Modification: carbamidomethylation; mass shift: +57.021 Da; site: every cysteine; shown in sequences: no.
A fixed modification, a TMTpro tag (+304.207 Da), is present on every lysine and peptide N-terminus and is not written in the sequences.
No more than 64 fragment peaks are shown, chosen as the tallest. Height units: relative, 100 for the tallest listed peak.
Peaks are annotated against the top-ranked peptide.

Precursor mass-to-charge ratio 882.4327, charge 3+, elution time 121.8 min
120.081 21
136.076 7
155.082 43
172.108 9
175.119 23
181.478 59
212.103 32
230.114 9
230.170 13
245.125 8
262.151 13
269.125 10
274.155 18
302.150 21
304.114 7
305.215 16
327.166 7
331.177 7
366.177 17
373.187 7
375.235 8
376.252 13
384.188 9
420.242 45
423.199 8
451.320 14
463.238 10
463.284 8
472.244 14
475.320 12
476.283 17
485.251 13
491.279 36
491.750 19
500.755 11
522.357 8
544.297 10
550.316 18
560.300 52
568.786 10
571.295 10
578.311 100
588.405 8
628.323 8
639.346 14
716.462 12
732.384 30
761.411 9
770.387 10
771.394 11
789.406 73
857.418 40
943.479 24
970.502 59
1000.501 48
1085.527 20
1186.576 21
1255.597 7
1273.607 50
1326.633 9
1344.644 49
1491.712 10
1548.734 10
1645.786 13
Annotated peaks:
* 175.119 = y1
* 262.151 = y2
* 375.235 = y3
* 476.283 = y4
* 639.346 = y5
* 770.387 = y6
* 857.418 = y7
* 970.502 = y8
* 1085.527 = y9
* 1186.576 = y10
* 1273.607 = y11
* 1344.644 = y12
* 1491.712 = y13
* 1548.734 = y14
* 1645.786 = y15
* 420.242 = b1
* 491.279 = b2
* 578.311 = b3
* 732.384 = b5
* 789.406 = b6
* 943.479 = b8
* 1000.501 = b9
* 245.125 = y2-NH3
* 1255.597 = y11-H2O
* 1326.633 = y12-H2O
* 560.300 = b3-H2O
* 771.394 = b6-H2O
* 463.284 = a2
* 550.316 = a3
* 761.411 = a6
* 155.082 = PG internal
* 212.103 = PGG internal
* 269.125 = GGPG internal
* 302.150 = PGF internal
* 304.114 = STD internal
* 366.177 = PGGPG internal
* 373.187 = PGFA internal
* 423.199 = PGGPGG internal
* 120.081 = imm. F
* 136.076 = imm. Y
* 305.215 = tag ion
Best hit: DASPGGPGGPGFASTDISMYTLSR
Assignment confidence: confident
Modifications: only the fixed ones
Formula: C108[13C]7H178N28[15N]2O39S
Monoisotopic mass: 2644.2764 Da
Mass error: -0.0 ppm
Bonds covered: 21 of 23
Neutral mass: 2644.276 Da
Order not shown by the fragments: P4-G5, P7-G8

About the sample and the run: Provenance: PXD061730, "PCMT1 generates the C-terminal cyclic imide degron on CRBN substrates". Species in the dataset: Homo sapiens and Mus musculus. Sample details: run type: fraction series; material: hippocampus; tmt channels: wild type and Crbn knockout mice (4 each); fraction: 7. Proteins were cut into peptides with trypsin. Mass spectrometer Orbitrap Eclipse, fragmentation HCD.